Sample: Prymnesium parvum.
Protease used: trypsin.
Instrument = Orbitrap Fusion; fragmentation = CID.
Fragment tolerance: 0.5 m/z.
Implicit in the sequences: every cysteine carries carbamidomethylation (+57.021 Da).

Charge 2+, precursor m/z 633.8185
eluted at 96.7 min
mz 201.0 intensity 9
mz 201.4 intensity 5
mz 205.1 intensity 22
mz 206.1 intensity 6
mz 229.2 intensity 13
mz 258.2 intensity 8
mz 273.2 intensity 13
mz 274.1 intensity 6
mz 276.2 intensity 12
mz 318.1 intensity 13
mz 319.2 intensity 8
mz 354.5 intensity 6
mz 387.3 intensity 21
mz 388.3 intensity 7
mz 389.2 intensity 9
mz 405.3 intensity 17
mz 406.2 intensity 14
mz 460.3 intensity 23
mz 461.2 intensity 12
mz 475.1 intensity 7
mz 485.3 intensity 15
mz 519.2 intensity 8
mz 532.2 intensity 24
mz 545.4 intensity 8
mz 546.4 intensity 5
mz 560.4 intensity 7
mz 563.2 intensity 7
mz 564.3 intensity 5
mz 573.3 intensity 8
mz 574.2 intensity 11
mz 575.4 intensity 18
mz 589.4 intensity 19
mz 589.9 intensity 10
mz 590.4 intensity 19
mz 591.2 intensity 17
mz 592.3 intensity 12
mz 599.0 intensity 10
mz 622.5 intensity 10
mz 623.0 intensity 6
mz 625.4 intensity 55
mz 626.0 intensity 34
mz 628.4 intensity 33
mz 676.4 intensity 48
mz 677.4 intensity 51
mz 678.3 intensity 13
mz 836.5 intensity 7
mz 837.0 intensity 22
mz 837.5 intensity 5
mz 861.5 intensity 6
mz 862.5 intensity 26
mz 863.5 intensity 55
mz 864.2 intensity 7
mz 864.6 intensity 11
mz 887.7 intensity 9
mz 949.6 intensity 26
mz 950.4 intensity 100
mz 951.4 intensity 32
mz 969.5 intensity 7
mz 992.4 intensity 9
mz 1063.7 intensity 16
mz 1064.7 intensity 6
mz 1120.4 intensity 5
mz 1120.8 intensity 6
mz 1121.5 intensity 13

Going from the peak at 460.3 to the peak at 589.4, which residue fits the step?
The gap comes to 129.1. The residue that fits is glutamate (E), residue mass 129.0.

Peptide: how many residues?
11 residues in total.

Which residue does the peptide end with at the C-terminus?
Lysine [K].

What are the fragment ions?
276.2 [y2 +EK] | 389.2 [y3 +L] | 460.3 [y4 +A] | 589.4 [y5 +E] | 676.4 [y6 +S] | 862.5 [y7 +W] | 949.6 [y8 +S] | 560.4 [y10^2 +GL] | 205.1 [b2 +FG] | 318.1 [b3 +L] | 405.3 [b4 +S] | 1120.4 [b10] | 258.2 [y2-H2O] | 387.3 [b4-H2O] | 573.3 [b5-H2O] | 563.2 [a5] | 388.3 [b4-H2O 13C]

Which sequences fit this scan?
FGLSWSEALEK, 0.99

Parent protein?
Uncharacterized protein (AB1Y20_005325, A0AB34J5M3), residues 313 to 323.

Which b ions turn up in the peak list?
b2, b3, b4 and b10.